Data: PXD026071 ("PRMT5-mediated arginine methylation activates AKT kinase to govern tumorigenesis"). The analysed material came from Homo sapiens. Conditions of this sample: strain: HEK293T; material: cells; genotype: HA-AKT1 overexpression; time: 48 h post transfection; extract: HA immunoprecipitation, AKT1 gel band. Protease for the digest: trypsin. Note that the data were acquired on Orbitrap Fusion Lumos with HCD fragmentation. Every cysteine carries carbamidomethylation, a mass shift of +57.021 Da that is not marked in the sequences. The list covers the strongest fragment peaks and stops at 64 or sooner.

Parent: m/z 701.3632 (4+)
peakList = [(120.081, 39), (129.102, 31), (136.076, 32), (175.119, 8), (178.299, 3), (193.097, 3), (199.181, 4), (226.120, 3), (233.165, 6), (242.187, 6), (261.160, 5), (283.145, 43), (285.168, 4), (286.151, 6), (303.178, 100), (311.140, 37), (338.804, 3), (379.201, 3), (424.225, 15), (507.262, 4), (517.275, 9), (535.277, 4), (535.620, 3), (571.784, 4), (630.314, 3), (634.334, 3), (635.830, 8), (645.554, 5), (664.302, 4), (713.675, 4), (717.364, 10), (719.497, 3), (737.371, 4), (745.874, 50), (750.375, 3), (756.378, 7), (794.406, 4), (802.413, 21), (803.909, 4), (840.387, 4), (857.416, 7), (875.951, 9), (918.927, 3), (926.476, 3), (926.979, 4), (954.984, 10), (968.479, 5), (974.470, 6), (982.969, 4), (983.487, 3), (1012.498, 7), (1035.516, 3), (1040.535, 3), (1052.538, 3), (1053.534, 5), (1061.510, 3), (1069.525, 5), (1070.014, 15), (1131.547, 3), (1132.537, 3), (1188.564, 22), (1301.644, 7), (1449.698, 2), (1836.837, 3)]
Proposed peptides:
1. YFLLKNDGTFIGYKERPQDVDQR (prob. 0.99)
Elemental formula: C127H192N34O38
Theoretical neutral mass: 2801.4137 Da
Precursor mass error: +3.6 ppm
Explained intensity: 72%
Cleavages seen: 17 of 22
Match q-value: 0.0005
Protein's organism: Homo sapiens
Residues the ladder does not order: Y1-F2, L4-K5, P17-D19, V20-D21
Assignments: 120.08: imm(F), 136.08: imm(Y), 175.12: y1, 226.12: int(PQ), 233.17: int(FL-CO), 242.19: int(LK), 261.16: int(FL), 283.15: a2, 285.17: y2-H2O, 286.15: y2-NH3, 303.18: y2, 311.14: b2, 424.23: b3, 507.26: y8++, 517.28: y4, 535.28: y13+++, 571.78: y9++, 635.83: y10++, 717.36: y11++, 745.87: y12++, 802.41: y13++, 840.39: y7-NH3, 857.42: y7, 875.95: y14++, 926.48: y15++, 926.98: y15++ isotope, 954.98: y16++, 1012.50: y17++, 1035.52: b9-NH3, 1052.54: b9, 1069.53: y18++